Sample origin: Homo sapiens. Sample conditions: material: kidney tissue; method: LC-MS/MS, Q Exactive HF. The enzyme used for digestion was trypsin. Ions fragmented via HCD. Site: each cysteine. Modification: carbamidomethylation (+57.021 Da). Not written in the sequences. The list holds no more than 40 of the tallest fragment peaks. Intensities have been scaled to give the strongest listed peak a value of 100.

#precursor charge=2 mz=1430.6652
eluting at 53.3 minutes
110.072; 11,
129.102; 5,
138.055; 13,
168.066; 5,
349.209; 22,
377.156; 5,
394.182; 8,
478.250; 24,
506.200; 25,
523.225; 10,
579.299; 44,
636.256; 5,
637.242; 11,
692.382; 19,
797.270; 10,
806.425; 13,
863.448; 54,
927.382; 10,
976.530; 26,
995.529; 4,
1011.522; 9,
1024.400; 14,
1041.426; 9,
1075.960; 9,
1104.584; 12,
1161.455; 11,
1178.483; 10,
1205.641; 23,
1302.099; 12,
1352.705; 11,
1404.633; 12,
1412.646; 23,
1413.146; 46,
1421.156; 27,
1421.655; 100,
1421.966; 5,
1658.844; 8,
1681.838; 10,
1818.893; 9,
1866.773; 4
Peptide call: QQHEMCLNHSNQFTQLGNITETTK with an M+1 precursor
P(correct): 0.90
Also possible: -
PTMs: only the fixed ones
Chemical formula: C118H187N37O42S2
Explained intensity: 82%
Bonds covered: 16 of 23
Protein's organism: Homo sapiens
Measured neutral mass: 2859.316 Da (M+1 peak)
Order taken from the database: M5-L7, S10-Q12, T22-K24
Assignments: y3 (349.209), y4 (478.250), y5 (579.299), y6 (692.382), y7 (806.425), y8 (863.448), y9 (976.530), y10 (1104.584), y11 (1205.641), y12 (1352.705), y15 (1681.838), y16 (1818.893), y22²⁺ (1302.099), b3 (394.182), b4 (523.225), b7 (927.382), b8 (1041.426), b9 (1178.483), y1-H2O (129.102), b3-NH3 (377.156), b4-NH3 (506.200), b5-H2O (636.256), b5-NH3 (637.242), b6-NH3 (797.270), b8-NH3 (1024.400), b9-NH3 (1161.455), b15-NH3 (1866.773), b18-NH3²⁺ (1075.960), parent-H2O²⁺ (1421.156), parent-NH3²⁺ (1421.655), H immonium (110.072)